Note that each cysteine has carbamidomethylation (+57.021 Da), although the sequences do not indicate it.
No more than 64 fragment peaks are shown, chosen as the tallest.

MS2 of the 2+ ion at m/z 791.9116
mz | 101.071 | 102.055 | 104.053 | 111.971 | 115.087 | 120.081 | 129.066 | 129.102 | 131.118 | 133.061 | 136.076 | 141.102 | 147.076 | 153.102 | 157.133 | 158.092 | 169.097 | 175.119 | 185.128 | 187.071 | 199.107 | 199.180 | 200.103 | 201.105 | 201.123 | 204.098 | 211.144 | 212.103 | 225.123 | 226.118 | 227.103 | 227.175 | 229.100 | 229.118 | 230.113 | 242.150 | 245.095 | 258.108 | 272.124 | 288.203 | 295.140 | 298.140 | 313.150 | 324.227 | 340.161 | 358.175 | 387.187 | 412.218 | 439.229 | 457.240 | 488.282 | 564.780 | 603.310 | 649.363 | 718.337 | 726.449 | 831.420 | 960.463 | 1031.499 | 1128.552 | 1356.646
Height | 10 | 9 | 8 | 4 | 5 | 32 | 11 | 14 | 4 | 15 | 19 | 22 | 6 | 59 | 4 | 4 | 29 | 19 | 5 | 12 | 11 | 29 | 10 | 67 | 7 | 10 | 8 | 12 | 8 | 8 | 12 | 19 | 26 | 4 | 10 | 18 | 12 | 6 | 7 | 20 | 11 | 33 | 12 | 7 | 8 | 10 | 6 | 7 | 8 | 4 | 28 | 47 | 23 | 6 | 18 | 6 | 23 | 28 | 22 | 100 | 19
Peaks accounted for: immonium E (102.06), immonium M (104.05), internal PA-CO (141.10), y1-NH3 (158.09), internal PA (169.10), y1 (175.12), internal DA (187.07), a2 (199.18), internal PM-CO (201.11), internal LD-CO (201.12), internal LP (211.14), b2 (227.18), internal PM (229.10), internal LD (229.12), y2 (288.20), internal PAE (298.14), b3 (324.23), y4 (488.28), y10++ (564.78), y5 (603.31), y6 (718.34), y7 (831.42), y8 (960.46), y9 (1031.50), y10 (1128.55), y12 (1356.65)
Peptide: LLPMPAELDDAELR
Probability: 0.99
Formula: C69H115N17O23S; Calculated monoisotopic mass: 1581.8072 Da; Cleavages seen: 11 of 13; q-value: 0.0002; Protein: Type IV pilus assembly protein PilM (Synpcc7942_2453, Q31KD6); Precursor neutral mass: 1581.809 Da; Stretches of unproven order: A11-E12

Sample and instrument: The sample comes from Synechococcus elongatus PCC 7942 = FACHB-805. Sample details: strain: PCC 7942; material: isolated thylakoid membranes; genotype: wild type; medium: BG11; treatment: growth light (40 µmol photons m-2 s-1); time: 14 days. The sample was digested using trypsin. MS instrument: Q Exactive.